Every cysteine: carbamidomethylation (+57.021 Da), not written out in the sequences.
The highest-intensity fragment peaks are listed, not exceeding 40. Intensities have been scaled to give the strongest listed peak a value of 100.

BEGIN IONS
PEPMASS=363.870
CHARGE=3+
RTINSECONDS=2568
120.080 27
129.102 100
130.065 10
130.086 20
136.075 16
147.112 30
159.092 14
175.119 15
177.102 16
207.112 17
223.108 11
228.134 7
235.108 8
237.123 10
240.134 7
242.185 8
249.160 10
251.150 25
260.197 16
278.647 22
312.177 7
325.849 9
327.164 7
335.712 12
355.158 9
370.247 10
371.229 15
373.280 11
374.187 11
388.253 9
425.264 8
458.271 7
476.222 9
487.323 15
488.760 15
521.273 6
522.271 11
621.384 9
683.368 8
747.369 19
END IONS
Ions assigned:
- y_1, 147.112
- y_2, 260.197
- y_4, 521.273
- y_6, 747.369
- y_6²⁺, 374.187
- y_8²⁺, 488.760
- b_2, 242.185
- y_1-H2O, 129.102
- y_1-NH3, 130.086
- y_6-CH4SO, 683.368
Top candidate: LKTPEM[Oxidation]NIK 0.99
Mods: oxidation on M6; Monoisotopic mass: 1088.5900 Da; Share of listed intensity explained: 39%; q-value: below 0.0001

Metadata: The sample was obtained from Cricetulus griseus. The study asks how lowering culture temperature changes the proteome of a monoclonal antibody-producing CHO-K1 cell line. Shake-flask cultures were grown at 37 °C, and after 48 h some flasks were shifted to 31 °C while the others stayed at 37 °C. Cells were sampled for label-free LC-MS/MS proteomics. Recorded for this sample: strain: CHO-K1 (monoclonal antibody producing); material: cells; medium: SFM-II; treatment: 37 °C (no shift). Protein cleavage by trypsin. Spectra were recorded on Orbitrap Eclipse using HCD fragmentation.